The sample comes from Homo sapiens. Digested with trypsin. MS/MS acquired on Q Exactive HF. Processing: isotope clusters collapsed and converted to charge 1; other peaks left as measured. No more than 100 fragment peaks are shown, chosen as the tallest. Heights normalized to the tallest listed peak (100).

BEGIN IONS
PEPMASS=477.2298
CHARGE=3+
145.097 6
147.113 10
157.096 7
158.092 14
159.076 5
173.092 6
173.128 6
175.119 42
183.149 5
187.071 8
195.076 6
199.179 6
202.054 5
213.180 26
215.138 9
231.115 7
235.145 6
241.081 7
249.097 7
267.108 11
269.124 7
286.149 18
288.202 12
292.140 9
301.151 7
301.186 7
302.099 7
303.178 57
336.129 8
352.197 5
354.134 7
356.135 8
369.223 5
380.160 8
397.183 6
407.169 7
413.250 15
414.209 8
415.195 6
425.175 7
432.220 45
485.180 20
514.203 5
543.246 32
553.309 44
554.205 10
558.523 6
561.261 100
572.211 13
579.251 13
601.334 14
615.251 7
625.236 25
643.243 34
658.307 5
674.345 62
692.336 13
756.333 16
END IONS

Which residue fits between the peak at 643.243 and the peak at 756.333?
The gap comes to 113.090. The residue that fits is leucine or isoleucine (L/I), residue mass 113.084.

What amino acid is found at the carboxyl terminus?
R = arginine.

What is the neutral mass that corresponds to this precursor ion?
The expression (m/z − 1.00728) × 3 evaluates to 1428.668 Da.

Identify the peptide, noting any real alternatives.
{"AM(+15.99)HESALLEEQR": "99%"}

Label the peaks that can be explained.
175.119 (y(1)), 303.178 (y(2)), 432.220 (y(3)), 561.261 (y(4)), 674.345 (y(5)), 356.135 (b(3)), 485.180 (b(4)), 572.211 (b(5)), 643.243 (b(6)), 756.333 (b(7)), 158.092 (y(1)-NH3), 286.149 (y(2)-NH3), 414.209 (y(3)-H2O), 415.195 (y(3)-NH3), 543.246 (y(4)-H2O), 292.140 (b(3)-CH4SO), 554.205 (b(5)-H2O), 579.251 (b(6)-CH4SO), 625.236 (b(6)-H2O), 692.336 (b(7)-CH4SO), 615.251 (a(6)), 159.076 (internal SA), 249.097 (internal HE-H2O), 267.108 (internal HE), 425.175 (internal HESA)

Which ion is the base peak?
The peak at m/z 561.261 comes from y(4), that is, the last 4 residues (EEQR), charge 1+.